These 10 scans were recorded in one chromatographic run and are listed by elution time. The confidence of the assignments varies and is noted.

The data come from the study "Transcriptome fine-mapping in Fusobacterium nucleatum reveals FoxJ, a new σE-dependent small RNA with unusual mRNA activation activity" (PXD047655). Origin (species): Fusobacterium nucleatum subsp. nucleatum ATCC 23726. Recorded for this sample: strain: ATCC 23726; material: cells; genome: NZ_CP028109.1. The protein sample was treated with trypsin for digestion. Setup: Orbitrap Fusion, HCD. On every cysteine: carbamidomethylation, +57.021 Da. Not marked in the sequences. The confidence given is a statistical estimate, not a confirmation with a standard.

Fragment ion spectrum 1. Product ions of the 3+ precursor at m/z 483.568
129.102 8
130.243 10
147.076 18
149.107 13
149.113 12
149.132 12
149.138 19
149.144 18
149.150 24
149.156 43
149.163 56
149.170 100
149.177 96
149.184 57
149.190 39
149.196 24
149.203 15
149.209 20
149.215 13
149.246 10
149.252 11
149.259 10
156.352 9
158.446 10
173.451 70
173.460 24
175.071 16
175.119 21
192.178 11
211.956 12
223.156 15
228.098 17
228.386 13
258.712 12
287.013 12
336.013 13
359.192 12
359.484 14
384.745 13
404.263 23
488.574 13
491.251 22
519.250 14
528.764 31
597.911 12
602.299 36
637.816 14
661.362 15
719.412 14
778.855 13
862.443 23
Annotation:
175.119 → y1 +R
519.250 → y5
661.362 → y6 +K(+14.02)
862.443 → y8 +SN
528.764 → y10^2 +GH
602.299 → y11^2 +F
637.816 → y12^2 +A
175.071 → b2 +SS
491.251 → y9-H2O^2
228.098 → b3-H2O
147.076 → a2
Leading candidate: SSAFGHSNK(+14.02)ASGER (confidence 90%)
Theoretical neutral mass: 1447.6804 Da
Share of listed intensity explained: 20%
From protein: Hep/Hag repeat protein (HMPREF0397_0591, D5RBK6)
Location: 94-107

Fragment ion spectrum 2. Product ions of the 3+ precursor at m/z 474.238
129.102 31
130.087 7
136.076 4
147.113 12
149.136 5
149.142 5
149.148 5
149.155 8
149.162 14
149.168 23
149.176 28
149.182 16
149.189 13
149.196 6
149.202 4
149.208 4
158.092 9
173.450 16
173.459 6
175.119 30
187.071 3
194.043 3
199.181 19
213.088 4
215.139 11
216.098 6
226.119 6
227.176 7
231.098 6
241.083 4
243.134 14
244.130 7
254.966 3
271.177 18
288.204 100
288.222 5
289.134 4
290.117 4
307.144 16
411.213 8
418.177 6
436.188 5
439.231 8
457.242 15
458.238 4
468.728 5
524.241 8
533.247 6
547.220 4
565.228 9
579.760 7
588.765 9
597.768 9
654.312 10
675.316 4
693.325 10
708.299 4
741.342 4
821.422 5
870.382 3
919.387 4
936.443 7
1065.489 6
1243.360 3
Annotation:
147.113 → y1 +K
307.144 → y2 +C
436.188 → y3 +E
565.228 → y4 +E
693.325 → y5 +K
821.422 → y6 +K
411.213 → y6^2
936.443 → y7 +N(+0.98)
468.728 → y7^2
1065.489 → y8 +E
533.247 → y8^2
597.768 → y9^2 +E
654.312 → y10^2 +L
227.176 → b2 +IL
129.102 → y1-H2O
130.087 → y1-NH3
289.134 → y2-H2O
290.117 → y2-NH3
418.177 → y3-H2O
547.220 → y4-H2O
675.316 → y5-H2O
524.241 → y8-H2O^2
588.765 → y9-H2O^2
199.181 → a2
Leading candidate: ILEEN(+0.98)KKEECK (confidence 99%)
Theoretical neutral mass: 1419.6915 Da
Share of listed intensity explained: 33%
From protein: Putative UDP-3-O-[3-hydroxymyristoyl] glucosamine N-acyltransferase (lpxD2, D5RFG9)
Location: 93-103

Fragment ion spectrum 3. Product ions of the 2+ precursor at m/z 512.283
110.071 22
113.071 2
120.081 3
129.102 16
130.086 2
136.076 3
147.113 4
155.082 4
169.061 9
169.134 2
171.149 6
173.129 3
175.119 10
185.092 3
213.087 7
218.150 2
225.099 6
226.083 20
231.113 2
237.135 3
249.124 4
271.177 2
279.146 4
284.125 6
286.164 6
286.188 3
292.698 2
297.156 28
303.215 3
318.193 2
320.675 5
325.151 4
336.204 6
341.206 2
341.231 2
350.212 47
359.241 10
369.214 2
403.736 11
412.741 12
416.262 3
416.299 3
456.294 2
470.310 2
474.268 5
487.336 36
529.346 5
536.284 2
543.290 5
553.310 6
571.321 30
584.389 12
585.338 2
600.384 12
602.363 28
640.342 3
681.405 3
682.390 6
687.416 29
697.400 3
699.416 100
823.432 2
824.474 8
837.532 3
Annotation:
147.113 → y1 +K
303.215 → y2 +R
416.299 → y3 +I
487.336 → y4 +A
602.363 → y5 +D
699.416 → y6 +P
350.212 → y6^2
169.061 → b2 +AN(-17.03)
226.083 → b3 +G
325.151 → b4 +V
129.102 → y1-H2O
130.086 → y1-NH3
286.188 → y2-NH3
470.310 → y4-NH3
585.338 → y5-NH3
681.405 → y6-H2O
682.390 → y6-NH3
341.206 → y6-H2O^2
297.156 → a4
185.092 → internal PD-CO
213.087 → internal PD
284.125 → internal PDA
341.231 → internal AIR
553.310 → internal PDAIR
Leading candidate: AN(-17.03)GVPDAIRK (confidence 75%)

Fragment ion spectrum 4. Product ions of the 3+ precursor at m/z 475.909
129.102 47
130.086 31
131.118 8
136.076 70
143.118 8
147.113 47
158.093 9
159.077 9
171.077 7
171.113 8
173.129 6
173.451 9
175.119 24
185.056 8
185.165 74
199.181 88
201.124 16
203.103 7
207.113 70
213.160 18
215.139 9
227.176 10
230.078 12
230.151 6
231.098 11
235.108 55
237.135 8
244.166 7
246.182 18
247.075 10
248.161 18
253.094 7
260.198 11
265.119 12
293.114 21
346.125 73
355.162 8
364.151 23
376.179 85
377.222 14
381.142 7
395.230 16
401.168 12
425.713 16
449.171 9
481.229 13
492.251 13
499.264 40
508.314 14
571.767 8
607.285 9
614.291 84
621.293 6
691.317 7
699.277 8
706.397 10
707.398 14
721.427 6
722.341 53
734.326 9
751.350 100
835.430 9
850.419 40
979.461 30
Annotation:
175.119 → y1 +R
499.264 → y5
614.291 → y6 +D
751.350 → y7 +H
376.179 → y7^2
850.419 → y8 +V
425.713 → y8^2
979.461 → y9 +E
571.767 → y10^2 +Y
607.285 → y11^2 +A
213.160 → b2 +IV
158.093 → y1-NH3
734.326 → y7-NH3
481.229 → y9-H2O^2
185.165 → a2
143.118 → internal VA-CO
171.113 → internal VA
207.113 → internal AY-CO
235.108 → internal AY
237.135 → internal VH
253.094 → internal HD
265.119 → internal YE-CO
293.114 → internal YE
364.151 → internal AYE
136.076 → Y immonium
Leading candidate: IVAYEVHDN(-17.03)GIGR (confidence 70%)

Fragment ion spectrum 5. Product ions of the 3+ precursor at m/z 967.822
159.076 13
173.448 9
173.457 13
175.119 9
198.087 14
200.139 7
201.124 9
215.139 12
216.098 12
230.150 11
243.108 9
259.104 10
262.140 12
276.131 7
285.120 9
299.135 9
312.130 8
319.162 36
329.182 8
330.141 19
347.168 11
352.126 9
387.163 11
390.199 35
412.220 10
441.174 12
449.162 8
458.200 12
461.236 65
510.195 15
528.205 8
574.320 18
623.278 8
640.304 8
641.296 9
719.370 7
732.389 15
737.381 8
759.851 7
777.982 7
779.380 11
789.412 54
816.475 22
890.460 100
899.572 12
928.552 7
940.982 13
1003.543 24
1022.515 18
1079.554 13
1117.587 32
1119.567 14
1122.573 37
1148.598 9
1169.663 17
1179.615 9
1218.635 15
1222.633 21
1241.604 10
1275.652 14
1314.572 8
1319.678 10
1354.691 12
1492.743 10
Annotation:
262.140 → y2 +DK
319.162 → y3 +G
390.199 → y4 +A
461.236 → y5 +A
574.320 → y6 +I
732.389 → y8 +GT
789.412 → y9 +G
890.460 → y10 +T
1003.543 → y11 +I
1117.587 → y12 +N
1218.635 → y13 +T
1319.678 → y14 +T
940.982 → y20^2
1022.515 → y21^2 +Y
1122.573 → y23^2 +SL
1222.633 → y25^2 +SI
159.076 → b2 +AS
216.098 → b3 +G
330.141 → b4 +N
458.200 → b5 +Q
329.182 → y7-H2O^2
198.087 → b3-H2O
312.130 → b4-H2O
441.174 → b5-NH3
528.205 → b6-NH3
640.304 → b7-H2O
641.296 → b7-NH3
200.139 → internal K(+14.02)G
201.124 → internal SI
215.139 → internal IT
230.150 → internal SK(+14.02)
243.108 → internal NQ
259.104 → internal SGN
387.163 → internal SGNQ
Leading candidate: ASGNQSISLYSK(+14.02)GSSTTTNITGGTIAAGDK (confidence 80%)

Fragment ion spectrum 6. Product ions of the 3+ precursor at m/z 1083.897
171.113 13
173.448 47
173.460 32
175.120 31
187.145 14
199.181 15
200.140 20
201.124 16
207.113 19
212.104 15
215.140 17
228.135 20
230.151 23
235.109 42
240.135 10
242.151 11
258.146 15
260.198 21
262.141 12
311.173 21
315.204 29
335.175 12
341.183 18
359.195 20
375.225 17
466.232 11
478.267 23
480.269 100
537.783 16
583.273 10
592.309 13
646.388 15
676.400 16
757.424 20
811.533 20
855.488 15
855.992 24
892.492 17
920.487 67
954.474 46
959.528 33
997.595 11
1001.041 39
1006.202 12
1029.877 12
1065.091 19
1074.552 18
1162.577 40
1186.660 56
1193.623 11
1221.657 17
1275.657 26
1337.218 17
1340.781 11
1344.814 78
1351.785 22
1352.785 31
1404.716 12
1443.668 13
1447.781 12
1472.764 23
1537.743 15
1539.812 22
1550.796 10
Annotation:
175.120 → y1 +R
959.528 → y8
480.269 → y8^2
1074.552 → y9 +N(+0.98)
537.783 → y9^2
1001.041 → y17^2
1065.091 → y18^2 +K
235.109 → b2 +YA
207.113 → a2
240.135 → internal GVT-H2O
258.146 → internal GVT
Leading candidate: YAVEDTEANKKPLEDIIVFN(+0.98)EEGVTIRR (confidence 90%)
Theoretical neutral mass: 3248.6565 Da
Share of listed intensity explained: 23%
From protein: OmpA family protein (ompF, D5RC11)
Location: 37-64

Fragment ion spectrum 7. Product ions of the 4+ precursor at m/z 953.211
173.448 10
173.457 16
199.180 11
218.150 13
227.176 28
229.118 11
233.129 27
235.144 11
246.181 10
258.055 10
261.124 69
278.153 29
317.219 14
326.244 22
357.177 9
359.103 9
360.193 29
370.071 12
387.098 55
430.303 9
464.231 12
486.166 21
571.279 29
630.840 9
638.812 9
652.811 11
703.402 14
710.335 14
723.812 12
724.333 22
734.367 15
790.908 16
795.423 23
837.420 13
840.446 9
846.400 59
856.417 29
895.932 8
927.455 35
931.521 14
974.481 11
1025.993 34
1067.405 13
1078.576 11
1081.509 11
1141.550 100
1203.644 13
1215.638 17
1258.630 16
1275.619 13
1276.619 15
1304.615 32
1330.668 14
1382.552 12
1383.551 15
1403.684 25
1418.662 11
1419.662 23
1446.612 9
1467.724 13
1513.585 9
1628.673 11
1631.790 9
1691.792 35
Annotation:
246.181 → y2 +VK
317.219 → y3 +A
430.303 → y4 +L
931.521 → y8
1275.619 → y11 +NDD
724.333 → y13^2 +GN(+0.98)
1691.792 → y15 +PF
846.400 → y15^2
895.932 → y16^2 +V
1025.993 → y18^2 +PY
856.417 → b8
927.455 → b9 +A
464.231 → b9^2
1141.550 → b11 +VD
571.279 → b11^2
1304.615 → b12 +Y
652.811 → b12^2
1403.684 → b13 +V
1631.790 → b15 +VE
1081.509 → y19-NH3^2
1276.619 → a12
229.118 → internal VE
233.129 → internal PY-CO
261.124 → internal PY
357.177 → internal VEQ
360.193 → internal PYV
Leading candidate: VIRDEAGDAVDYVVEQPYVPFGN(+0.98)NDDRTDELAVK (confidence 60%); VIRDEAGDAVDYVVEQPYVPFGNN(+0.98)DDRTDELAVK (confidence 25%)
These differ only in where the modification sits.
From protein: Formate acetyltransferase (pflB, D5RDZ7)
Location: 535-568

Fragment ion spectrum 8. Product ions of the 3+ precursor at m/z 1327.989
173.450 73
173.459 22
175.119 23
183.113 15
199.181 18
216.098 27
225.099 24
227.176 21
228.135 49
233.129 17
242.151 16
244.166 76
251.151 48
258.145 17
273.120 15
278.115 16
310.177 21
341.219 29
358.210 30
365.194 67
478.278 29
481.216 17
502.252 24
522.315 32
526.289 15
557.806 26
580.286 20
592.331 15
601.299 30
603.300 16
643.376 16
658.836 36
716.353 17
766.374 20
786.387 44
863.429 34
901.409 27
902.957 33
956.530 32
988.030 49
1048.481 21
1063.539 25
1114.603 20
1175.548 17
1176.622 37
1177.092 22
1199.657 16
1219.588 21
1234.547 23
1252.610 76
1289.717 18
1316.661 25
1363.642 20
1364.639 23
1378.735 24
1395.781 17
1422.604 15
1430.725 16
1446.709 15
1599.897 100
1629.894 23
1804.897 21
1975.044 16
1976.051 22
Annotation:
244.166 → y2 +PK
358.210 → y3 +N
1114.603 → y9
557.806 → y9^2
1316.661 → y11 +SD
658.836 → y11^2
716.353 → y12^2 +N(+0.98)
1804.897 → y15 +PYL
902.957 → y15^2
1219.588 → y32^3
228.135 → b2 +LN
Leading candidate: LNPPPNTQLDSLILNGAECEPYLN(+0.98)SDNRLMLENPK via the M+1 peak (confidence 25%); LNPPPN(+0.98)TQLDSLILNGAECEPYLNSDNRLMLENPK via the M+1 peak (confidence 20%); LNPPPNTQLDSLILN(+0.98)GAECEPYLNSDNRLMLENPK via the M+1 peak (confidence 5%)

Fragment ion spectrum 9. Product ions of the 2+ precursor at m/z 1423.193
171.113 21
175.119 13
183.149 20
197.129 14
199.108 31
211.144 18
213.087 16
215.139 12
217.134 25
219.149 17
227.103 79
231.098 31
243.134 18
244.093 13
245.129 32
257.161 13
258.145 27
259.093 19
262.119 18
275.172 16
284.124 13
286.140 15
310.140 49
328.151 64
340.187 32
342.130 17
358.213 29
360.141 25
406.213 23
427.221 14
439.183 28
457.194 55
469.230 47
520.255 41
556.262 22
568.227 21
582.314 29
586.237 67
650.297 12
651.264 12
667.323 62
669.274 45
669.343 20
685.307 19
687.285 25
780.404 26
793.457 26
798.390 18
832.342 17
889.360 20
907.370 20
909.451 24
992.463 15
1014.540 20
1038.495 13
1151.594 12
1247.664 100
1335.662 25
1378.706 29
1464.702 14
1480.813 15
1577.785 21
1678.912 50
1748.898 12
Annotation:
275.172 → y2 +QK
406.213 → y3 +M
520.255 → y4 +N
667.323 → y5 +F
780.404 → y6 +I
909.451 → y7 +E
1038.495 → y8 +E
1335.662 → y11 +SPL
1464.702 → y12 +E
1577.785 → y13 +I
257.161 → y2-H2O
258.145 → y2-NH3
650.297 → y5-NH3
219.149 → a2
310.140 → internal PET-H2O
328.151 → internal PET
340.187 → internal PLE
342.130 → internal ETE-H2O
360.141 → internal ETE
427.221 → internal IESP
457.194 → internal PETE
469.230 → internal PLEE
582.314 → internal PLEEI
586.237 → internal PETEE
687.285 → internal PETEET
Leading candidate: VFPETEETYGIIESPLEEIFNMQK via the M+2 peak (confidence 90%)
Theoretical neutral mass: 2842.3623 Da
Share of listed intensity explained: 44%
From protein: Probable D-serine dehydratase (dsdA, Q8RFX6)
Location: 63-86

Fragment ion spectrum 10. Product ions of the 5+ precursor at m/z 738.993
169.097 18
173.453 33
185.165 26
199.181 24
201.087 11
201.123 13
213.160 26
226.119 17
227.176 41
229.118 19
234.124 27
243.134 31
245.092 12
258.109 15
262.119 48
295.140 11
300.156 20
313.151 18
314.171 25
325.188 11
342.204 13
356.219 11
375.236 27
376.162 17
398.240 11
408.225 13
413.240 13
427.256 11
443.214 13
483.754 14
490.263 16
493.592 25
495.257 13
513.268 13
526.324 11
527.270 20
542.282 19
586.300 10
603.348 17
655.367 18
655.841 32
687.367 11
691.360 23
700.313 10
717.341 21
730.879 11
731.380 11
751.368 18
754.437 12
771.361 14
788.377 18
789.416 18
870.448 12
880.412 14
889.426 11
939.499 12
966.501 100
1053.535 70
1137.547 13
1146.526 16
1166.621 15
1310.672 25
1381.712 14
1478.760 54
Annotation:
375.236 → y3 +ISR
490.263 → y4 +D
603.348 → y5 +L
966.501 → y8 +PEH
483.754 → y8^2
1053.535 → y9 +S
527.270 → y9^2
1166.621 → y10 +L
1310.672 → y12 +GS
655.841 → y12^2
1381.712 → y13 +A
691.360 → y13^2
1478.760 → y14 +P
493.592 → y14^3
789.416 → y15^2 +V
262.119 → b2 +NF
376.162 → b3 +N
586.300 → b5 +PL
717.341 → b6 +M
788.377 → b7 +A
889.426 → b8 +T
1146.526 → b11 +AAD
730.879 → y14-H2O^2
245.092 → b2-NH3
700.313 → b6-NH3
234.124 → a2
169.097 → internal PA
185.165 → internal LV-CO
201.087 → internal EA
201.123 → internal SL
213.160 → internal LV
226.119 → internal PAG
229.118 → internal DL
243.134 → internal LE
258.109 → internal AAD
300.156 → internal ADL
313.151 → internal PAGS
314.171 → internal EAL
325.188 → internal NPL
342.204 → internal IVE
413.240 → internal IVEA
443.214 → internal EALE
513.268 → internal PAGSLS
731.380 → y14-H2O^2 13C
Leading candidate: NFNPLMATAADLVIVEALEVVPAGSLSPEHLDISR via the M+2 peak (confidence 50%); NFNPLMATAADVVIVEALEIVPAGSLSPEHLDISR via the M+2 peak (confidence 40%)
More than one sequence is compatible with the scan.